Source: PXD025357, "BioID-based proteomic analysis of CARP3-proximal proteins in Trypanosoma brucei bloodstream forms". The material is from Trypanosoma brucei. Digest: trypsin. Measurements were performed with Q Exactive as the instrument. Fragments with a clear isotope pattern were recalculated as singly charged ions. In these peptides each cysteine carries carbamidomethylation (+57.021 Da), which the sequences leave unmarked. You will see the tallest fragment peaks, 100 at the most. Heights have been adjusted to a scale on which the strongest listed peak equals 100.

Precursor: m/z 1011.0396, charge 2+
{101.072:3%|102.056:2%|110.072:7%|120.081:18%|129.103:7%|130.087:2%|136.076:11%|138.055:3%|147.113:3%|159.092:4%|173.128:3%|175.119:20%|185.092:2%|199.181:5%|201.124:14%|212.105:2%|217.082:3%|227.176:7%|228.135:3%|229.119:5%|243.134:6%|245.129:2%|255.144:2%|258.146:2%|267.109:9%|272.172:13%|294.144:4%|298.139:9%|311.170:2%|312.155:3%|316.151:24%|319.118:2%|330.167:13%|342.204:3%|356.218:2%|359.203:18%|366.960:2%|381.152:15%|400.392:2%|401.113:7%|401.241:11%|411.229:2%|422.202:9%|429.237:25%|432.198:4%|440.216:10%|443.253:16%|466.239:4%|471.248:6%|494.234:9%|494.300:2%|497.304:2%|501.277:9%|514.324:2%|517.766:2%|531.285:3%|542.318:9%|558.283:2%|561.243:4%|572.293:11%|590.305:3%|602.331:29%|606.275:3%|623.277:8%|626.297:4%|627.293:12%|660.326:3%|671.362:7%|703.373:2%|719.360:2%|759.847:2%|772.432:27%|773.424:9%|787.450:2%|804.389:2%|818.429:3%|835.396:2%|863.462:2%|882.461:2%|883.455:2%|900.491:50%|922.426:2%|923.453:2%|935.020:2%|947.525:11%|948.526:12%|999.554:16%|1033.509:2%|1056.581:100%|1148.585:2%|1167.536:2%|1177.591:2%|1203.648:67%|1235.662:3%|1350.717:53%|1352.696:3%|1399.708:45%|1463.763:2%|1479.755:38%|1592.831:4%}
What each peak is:
* 175.119 = y1 +R
* 272.172 = y2 +P
* 359.203 = y3 +S
* 501.277 = y5 +AA
* 602.331 = y6 +T
* 772.432 = y8 +GI
* 900.491 = y9 +Q
* 999.554 = y10 +V
* 1056.581 = y11 +G
* 1203.648 = y12 +F
* 1350.717 = y13 +F
* 1479.755 = y14 +E
* 1592.831 = y15 +L
* 201.124 = b2 +VT
* 316.151 = b3 +D
* 429.237 = b4 +L
* 542.318 = b5 +L
* 671.362 = b6 +E
* 818.429 = b7 +F
* 255.144 = y2-NH3
* 883.455 = y9-NH3
* 298.139 = b3-H2O
* 411.229 = b4-H2O
* 173.128 = a2
* 401.241 = a4
* 514.324 = a5
* 185.092 = int(SP)
* 199.181 = int(LL-CO)
* 217.082 = int(TD)
* 227.176 = int(LL)
* 228.135 = int(VQ)
* 229.119 = int(DL)
* 243.134 = int(LE)
* 312.155 = int(TDL-H2O)
* 330.167 = int(TDL)
* 342.204 = int(DLL)
* 356.218 = int(LLE)
* 443.253 = int(TDLL)
* 471.248 = int(DLLE)
* 101.072 = imm. Q
* 102.056 = imm. E
* 120.081 = imm. F
Proposed peptide: VTDLLEFFGVQGITAASPR, 0.99
Mods: none
Elemental formula: C92H145N23O28
Precursor mass error: +0.8 ppm
Intensity explained: 69%
Bonds covered: 15 of 18
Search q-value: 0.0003
Protein match: asparagine--tRNA ligase (Tb04.1H19.630, Q584F6)
Protein positions: 109-127
Taxon: Trypanosoma brucei